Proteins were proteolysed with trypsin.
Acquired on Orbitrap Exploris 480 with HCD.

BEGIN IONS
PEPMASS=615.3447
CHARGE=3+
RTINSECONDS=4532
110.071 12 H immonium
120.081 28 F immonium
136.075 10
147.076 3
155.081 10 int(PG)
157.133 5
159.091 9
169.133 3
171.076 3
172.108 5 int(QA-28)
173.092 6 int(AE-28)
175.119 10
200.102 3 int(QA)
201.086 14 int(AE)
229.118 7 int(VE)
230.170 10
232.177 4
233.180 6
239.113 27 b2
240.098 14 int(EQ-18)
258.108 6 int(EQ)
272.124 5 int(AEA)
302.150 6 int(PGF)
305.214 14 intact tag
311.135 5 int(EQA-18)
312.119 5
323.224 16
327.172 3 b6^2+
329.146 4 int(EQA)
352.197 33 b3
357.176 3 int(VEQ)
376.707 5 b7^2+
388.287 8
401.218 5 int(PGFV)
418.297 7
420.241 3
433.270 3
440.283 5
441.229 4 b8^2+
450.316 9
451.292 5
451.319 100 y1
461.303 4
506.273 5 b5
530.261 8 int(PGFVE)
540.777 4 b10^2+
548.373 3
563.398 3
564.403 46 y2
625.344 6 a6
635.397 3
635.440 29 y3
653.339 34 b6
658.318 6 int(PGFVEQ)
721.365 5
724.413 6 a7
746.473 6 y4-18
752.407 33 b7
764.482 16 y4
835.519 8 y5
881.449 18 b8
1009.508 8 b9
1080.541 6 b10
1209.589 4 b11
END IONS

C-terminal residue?
That is lysine (K).

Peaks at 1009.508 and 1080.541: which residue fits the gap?
The spacing comes out at 71.033. That corresponds to alanine (A), residue mass 71.037.

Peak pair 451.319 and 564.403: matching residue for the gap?
The step is 113.084; leucine or isoleucine (L/I) has residue mass 113.084 and matches it.

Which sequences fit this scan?
- THLPGFVEQAEALK(tmtpro) | secure

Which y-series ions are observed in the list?
y1, y2, y3, y4 and y5.